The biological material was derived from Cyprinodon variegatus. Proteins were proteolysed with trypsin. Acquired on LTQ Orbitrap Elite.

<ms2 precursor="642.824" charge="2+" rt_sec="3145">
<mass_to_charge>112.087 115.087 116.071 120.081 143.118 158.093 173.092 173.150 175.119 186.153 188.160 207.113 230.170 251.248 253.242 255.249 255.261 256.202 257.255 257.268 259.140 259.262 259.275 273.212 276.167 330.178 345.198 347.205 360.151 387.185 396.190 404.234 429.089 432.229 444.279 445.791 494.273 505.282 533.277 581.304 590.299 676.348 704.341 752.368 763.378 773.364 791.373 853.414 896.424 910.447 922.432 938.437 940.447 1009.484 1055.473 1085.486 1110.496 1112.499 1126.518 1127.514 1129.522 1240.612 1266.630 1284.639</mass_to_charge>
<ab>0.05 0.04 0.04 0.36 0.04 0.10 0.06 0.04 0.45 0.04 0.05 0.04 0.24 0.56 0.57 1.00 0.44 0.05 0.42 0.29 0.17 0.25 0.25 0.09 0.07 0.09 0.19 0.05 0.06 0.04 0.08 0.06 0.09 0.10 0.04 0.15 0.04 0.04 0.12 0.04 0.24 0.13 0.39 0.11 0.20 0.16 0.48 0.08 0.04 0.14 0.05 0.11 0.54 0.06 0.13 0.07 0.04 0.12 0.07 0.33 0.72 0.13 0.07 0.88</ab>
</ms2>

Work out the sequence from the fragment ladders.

From precursor m/z 642.824 and charge 2+, the neutral mass comes to 1283.633 Da.

y series, reading in from the C-terminus, initial value water plus a proton (19.018):
y1 175.119: +156.101 = R
y2 276.167: +101.048 = T
y3 347.205: +71.038 = A
y4 494.273: +147.068 = F
y5 581.304: +87.031 = S
y7 752.368: +171.064 = perhaps G + N (order unknown)
y8 853.414: +101.046 = T
y9 940.447: +87.033 = S
Taking the last y ion from MH+ leaves 344.19 = D with the terminal +229.16

With a proton (1.007) as the starting point, the b ladder from the N-terminus reads:
b1 345.198: +344.191 = D with the terminal +229.16
b2 432.229: +87.031 = S
b3 533.277: +101.048 = T
b4 590.299: +57.022 = G
b5 704.341: +114.042 = N
b6 791.373: +87.032 = S
b7 938.437: +147.064 = F
b8 1009.484: +71.047 = A
Final b -> MH+ less water: 257.15 = perhaps R + T (order unknown)

This spectrum was matched to [TMT6plex]-DSTGNSFATR, which has a computed mass of 1283.631 Da.

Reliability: 0.99
Peak labels: {"1284.64": "precursor", "940.45": "y9", "791.37": "b6", "175.12": "y1", "704.34": "b5", "120.08": "F immonium", "590.30": "b4", "230.17": "tag ion", "763.38": "a6", "345.20": "b1", "259.14": "y2-NH3", "773.36": "b6-H2O", "910.45": "a7", "676.35": "a5", "533.28": "b3", "752.37": "y7", "938.44": "b7", "158.09": "y1-NH3", "432.23": "b2", "330.18": "y3-NH3", "853.41": "y8", "276.17": "y2", "360.15": "internal STGN", "1009.48": "b8", "404.23": "a2", "347.21": "y3", "112.09": "R-NH3 immonium", "922.43": "y9-H2O", "494.27": "y4", "581.30": "y5", "505.28": "a3"}